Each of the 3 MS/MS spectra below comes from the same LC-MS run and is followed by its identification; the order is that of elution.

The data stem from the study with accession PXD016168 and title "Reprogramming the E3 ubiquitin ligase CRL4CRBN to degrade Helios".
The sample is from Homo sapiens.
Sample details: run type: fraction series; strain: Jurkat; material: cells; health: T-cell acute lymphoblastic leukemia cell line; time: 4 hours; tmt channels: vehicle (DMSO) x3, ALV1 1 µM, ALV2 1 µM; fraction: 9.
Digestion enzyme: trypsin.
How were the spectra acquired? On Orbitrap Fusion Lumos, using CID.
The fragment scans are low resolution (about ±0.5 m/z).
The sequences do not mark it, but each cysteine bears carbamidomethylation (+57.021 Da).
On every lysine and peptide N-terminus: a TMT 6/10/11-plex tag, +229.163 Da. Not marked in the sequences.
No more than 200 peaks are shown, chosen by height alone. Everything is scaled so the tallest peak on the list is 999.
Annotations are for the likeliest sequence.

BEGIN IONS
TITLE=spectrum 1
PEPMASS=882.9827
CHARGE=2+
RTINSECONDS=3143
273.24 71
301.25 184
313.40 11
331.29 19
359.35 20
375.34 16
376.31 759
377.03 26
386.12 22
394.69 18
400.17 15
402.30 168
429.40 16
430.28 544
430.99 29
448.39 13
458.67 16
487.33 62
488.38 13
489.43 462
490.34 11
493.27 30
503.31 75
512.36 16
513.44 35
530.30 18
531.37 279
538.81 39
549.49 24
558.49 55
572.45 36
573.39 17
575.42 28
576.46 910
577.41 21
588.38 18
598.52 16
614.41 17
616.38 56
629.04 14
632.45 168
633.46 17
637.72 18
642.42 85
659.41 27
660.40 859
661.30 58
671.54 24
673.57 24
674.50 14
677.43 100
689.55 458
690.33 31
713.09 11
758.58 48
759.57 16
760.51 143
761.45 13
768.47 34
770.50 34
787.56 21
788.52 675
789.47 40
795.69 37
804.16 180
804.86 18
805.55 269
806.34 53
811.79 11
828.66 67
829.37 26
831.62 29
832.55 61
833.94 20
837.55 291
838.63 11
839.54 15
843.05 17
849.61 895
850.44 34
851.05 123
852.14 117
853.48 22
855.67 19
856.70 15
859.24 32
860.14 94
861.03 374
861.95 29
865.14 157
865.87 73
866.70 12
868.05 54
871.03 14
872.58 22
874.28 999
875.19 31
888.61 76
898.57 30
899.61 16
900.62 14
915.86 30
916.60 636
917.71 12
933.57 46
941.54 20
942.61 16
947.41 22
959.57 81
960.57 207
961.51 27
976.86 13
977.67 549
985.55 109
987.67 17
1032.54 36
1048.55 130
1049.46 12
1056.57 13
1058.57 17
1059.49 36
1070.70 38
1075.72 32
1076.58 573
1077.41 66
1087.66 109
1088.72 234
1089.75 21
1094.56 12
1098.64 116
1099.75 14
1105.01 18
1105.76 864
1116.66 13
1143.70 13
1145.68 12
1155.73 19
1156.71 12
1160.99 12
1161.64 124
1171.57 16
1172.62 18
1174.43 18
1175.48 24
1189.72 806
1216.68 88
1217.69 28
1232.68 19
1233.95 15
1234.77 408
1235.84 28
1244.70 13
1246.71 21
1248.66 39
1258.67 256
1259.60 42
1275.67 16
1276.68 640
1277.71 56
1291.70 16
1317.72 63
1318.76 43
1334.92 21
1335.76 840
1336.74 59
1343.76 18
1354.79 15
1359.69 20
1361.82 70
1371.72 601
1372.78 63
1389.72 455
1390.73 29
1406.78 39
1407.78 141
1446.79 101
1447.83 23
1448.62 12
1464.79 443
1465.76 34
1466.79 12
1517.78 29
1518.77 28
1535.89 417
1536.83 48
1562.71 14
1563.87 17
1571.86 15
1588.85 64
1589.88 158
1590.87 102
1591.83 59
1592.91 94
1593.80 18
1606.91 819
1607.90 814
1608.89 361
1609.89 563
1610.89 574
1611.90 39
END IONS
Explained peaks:
273.24 → a1
301.25 → b1
359.35 → y1-NH3
376.31 → y1
402.30 → a2
430.28 → b2
489.43 → y2
490.34 → y2 isotope
503.31 → a3
513.44 → b3-H2O
531.37 → b3
558.49 → y3-H2O
576.46 → y3
577.41 → y3 isotope
632.45 → a4
642.42 → b4-H2O
660.40 → b4
661.30 → b4 isotope
671.54 → y4-H2O
689.55 → y4
760.51 → a5
770.50 → b5-H2O
788.52 → b5
789.47 → b5 isotope
831.62 → y5-H2O
832.55 → y5-NH3
849.61 → y5
850.44 → y5 isotope
874.28 → prec-H2O 2+
898.57 → b6-H2O
899.61 → b6-H2O isotope
916.60 → b6
917.71 → b6 isotope
959.57 → y6-H2O
960.57 → y6-NH3
961.51 → y6-NH3 isotope
977.67 → y6
1048.55 → a7
1059.49 → b7-NH3
1076.58 → b7
1077.41 → b7 isotope
1087.66 → y7-H2O
1088.72 → y7-NH3
1089.75 → y7-NH3 isotope
1105.76 → y7
1161.64 → a8
1189.72 → b8
1216.68 → y8-H2O
1234.77 → y8
1235.84 → y8 isotope
1248.66 → a9
1258.67 → b9-H2O
1276.68 → b9
1277.71 → b9 isotope
1317.72 → y9-H2O
1335.76 → y9
1336.74 → y9 isotope
1371.72 → b10-H2O
1389.72 → b10
1390.73 → b10 isotope
1446.79 → y10-H2O
1464.79 → y10
1465.76 → y10 isotope
Peptide: AETEQQCLSLK
Estimated probability: 0.99
Error: +0.9 ppm
Protein: GRIP and coiled-coil domain-containing protein 2 (GCC2, Q8IWJ2)

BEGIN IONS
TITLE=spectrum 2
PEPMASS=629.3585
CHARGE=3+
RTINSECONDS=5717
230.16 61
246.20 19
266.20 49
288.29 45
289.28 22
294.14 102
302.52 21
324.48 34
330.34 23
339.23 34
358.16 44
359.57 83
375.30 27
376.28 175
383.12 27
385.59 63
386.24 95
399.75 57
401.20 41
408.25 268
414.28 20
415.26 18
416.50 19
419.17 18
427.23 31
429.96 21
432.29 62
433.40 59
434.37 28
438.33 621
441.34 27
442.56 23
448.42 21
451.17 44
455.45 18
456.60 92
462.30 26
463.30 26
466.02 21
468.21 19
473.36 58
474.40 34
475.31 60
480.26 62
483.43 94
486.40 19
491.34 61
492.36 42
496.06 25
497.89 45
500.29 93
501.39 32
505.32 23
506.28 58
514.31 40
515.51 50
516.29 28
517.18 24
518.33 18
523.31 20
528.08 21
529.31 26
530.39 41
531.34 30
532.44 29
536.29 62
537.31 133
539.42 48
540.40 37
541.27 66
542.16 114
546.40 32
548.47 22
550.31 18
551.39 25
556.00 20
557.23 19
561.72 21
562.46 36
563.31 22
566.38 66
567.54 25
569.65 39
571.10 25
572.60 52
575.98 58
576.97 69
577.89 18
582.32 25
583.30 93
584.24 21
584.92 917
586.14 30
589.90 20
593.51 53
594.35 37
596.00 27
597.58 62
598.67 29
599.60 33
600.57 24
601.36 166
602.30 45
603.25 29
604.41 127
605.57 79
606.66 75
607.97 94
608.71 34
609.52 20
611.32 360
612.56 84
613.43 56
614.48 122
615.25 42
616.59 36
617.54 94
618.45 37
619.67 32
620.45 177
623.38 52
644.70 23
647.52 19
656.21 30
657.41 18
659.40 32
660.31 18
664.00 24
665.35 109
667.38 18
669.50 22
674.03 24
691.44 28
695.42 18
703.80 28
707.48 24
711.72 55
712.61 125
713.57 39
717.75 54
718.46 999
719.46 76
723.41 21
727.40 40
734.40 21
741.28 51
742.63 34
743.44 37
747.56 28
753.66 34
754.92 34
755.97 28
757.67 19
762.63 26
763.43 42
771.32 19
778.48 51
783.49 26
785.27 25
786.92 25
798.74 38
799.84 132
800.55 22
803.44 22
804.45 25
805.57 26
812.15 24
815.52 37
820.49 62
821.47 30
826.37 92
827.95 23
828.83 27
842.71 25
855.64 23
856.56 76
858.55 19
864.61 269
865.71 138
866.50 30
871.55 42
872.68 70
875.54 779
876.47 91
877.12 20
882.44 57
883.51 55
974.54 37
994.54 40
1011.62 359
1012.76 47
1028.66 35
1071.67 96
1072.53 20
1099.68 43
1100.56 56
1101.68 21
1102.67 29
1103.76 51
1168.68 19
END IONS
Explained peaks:
438.33 → y8 2+
480.26 → y4
491.34 → b2
537.31 → y5
584.92 → y11 2+
604.41 → b3
611.32 → b9 2+
665.35 → y6
718.46 → b4
719.46 → b4 isotope
778.48 → y7
815.52 → b5
875.54 → y8
876.47 → y8 isotope
1011.62 → b7
1012.76 → b7 isotope
1071.67 → y10
1072.53 → y10 isotope
1168.68 → y11
Peptide: NFINPPVPLQGPHAR
Estimated probability: 0.99
Error: +0.6 ppm
Protein: Jerky protein homolog (JRK, O75564)

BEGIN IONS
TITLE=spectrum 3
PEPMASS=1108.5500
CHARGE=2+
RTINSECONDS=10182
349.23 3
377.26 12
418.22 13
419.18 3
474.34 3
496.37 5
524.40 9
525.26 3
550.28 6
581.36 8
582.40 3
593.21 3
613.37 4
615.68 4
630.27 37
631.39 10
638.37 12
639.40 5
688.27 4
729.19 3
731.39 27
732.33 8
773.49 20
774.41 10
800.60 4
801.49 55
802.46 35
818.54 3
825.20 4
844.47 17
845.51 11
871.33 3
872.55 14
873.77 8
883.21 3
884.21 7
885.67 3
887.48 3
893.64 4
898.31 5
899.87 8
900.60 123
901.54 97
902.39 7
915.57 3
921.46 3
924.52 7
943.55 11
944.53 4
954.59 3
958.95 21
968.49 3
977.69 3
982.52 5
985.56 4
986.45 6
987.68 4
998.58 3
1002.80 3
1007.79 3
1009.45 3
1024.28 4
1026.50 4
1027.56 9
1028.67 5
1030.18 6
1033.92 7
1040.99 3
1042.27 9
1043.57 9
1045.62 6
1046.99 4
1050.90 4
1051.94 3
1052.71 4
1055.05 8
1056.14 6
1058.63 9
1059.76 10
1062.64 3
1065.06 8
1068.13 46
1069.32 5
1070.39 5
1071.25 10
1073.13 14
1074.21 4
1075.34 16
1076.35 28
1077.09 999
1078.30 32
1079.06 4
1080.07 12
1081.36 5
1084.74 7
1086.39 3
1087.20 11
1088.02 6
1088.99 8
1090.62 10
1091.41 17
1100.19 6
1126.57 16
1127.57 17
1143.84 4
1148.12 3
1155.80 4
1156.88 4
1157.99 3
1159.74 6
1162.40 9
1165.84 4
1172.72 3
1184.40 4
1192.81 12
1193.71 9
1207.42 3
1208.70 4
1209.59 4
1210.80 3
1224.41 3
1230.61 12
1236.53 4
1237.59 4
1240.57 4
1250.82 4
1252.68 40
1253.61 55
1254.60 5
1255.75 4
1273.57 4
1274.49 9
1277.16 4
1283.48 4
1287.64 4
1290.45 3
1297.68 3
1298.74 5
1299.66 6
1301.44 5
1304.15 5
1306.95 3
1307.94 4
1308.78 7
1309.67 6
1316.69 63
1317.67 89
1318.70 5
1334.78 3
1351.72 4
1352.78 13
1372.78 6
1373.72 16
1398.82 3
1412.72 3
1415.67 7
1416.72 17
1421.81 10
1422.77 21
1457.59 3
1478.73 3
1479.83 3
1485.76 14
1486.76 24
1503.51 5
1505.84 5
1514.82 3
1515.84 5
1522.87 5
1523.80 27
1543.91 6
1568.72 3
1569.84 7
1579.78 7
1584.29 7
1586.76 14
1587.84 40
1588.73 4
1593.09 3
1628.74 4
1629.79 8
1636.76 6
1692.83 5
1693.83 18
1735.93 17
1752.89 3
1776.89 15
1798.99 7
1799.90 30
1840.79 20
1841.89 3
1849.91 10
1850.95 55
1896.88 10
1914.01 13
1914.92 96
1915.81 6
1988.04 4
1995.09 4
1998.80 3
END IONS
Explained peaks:
630.27 → y5
631.39 → y5 isotope
731.39 → y6
732.33 → y6 isotope
801.49 → b5
802.46 → b5 isotope
900.60 → b6
1316.69 → y11
Peptide: FFGGYVPEM[Oxidation]VLTPDDQR
Estimated probability: 0.90
Error: +1.4 ppm
Protein: Methionine--tRNA ligase, cytoplasmic (MARS1, P56192)